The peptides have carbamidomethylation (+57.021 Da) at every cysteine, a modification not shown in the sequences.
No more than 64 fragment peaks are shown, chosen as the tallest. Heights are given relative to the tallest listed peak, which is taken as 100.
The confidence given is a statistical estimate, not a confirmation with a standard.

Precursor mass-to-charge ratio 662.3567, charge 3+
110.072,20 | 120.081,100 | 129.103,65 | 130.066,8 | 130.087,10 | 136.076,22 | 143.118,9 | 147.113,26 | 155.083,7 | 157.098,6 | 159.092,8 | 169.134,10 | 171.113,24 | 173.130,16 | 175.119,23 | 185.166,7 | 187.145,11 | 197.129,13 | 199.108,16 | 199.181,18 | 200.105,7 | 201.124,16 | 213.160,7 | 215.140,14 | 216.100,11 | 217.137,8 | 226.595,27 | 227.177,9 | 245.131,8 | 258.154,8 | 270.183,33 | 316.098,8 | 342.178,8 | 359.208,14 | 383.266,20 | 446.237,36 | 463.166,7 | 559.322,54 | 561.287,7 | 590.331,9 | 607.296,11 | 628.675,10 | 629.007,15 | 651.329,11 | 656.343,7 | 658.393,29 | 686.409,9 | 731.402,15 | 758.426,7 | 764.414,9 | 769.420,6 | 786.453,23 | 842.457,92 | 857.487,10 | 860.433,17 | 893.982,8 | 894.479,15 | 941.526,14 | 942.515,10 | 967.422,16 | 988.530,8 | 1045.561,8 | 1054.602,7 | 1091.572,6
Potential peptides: {"TPTNIEEVLKEGLGDLEK": "90%"}
Precursor error: +5.9 ppm
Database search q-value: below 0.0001
Precursor neutral mass: 1984.048 Da
Order not shown by the fragments: T3-L9, G14-E17
Ion assignments:
ion	m/z
y1+	147.113
y5+	561.287
y7+	731.402
y8+	860.433
y9+	988.530
y16++	893.982
y17++	942.515
y17+++	628.675
b2+	199.108
b12++	656.343
y1-H2O+	129.103
y1-NH3+	130.087
y2-NH3++	130.066
a2+	171.113
y17+++ iso1	629.007
y16++ iso1	894.479
Another precursor seems to contribute: GVLLVPVVWGER (2+, m/z 662.40): b2+ 157.098, y1+ 175.119, b3+ 270.183, b4+ 383.266, y7+ 842.457, y8+ 941.526, y9+ 1054.602

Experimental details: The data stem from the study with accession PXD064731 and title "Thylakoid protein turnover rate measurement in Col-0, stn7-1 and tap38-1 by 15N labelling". The analysed material came from Arabidopsis thaliana. Conditions of this sample: strain: Col-0; genotype: wild type; treatment: 15N metabolic labelling. The enzyme used for digestion was trypsin. Instrument = Orbitrap Exploris 240; fragmentation = HCD.